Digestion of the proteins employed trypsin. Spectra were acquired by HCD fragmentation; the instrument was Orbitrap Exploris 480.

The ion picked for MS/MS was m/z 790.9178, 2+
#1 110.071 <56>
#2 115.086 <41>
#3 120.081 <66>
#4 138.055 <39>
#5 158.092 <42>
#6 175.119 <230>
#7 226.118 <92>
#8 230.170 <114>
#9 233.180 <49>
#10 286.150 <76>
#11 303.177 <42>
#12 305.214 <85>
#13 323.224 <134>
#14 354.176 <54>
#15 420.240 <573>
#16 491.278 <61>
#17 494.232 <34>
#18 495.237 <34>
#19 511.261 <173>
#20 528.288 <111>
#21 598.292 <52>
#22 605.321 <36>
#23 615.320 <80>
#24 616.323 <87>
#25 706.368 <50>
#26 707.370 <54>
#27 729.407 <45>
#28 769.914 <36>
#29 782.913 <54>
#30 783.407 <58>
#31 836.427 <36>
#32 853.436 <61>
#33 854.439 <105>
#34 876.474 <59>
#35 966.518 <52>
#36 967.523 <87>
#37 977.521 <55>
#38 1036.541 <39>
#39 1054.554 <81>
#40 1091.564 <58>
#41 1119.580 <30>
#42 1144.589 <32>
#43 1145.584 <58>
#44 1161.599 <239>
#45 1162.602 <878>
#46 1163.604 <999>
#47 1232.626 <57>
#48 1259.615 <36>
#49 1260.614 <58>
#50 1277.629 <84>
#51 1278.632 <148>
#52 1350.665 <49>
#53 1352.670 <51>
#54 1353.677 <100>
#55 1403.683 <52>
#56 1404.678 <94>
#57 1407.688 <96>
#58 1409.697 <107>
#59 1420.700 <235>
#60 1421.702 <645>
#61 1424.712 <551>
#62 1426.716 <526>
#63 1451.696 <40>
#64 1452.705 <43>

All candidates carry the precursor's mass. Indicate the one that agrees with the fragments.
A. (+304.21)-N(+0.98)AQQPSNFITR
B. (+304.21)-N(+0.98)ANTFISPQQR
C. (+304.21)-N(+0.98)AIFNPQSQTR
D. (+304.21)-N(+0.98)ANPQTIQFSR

B, namely (+304.21)-N(+0.98)ANTFISPQQR. Matched b and y ion counts: 4 for A, 11 for B, 4 for C and 5 for D.

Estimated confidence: very high, 99%
Annotation:
m/z 175.119: y1
m/z 303.177: y2
m/z 528.288: y4
m/z 615.320: y5
m/z 1161.599: y10
m/z 420.240: b1
m/z 491.278: b2
m/z 605.321: b3
m/z 706.368: b4
m/z 853.436: b5
m/z 966.518: b6
m/z 158.092: y1-NH3
m/z 286.150: y2-NH3
m/z 511.261: y4-NH3
m/z 598.292: y5-NH3
m/z 354.176: internal-PQQ
m/z 120.081: imm F
m/z 305.214: whole tag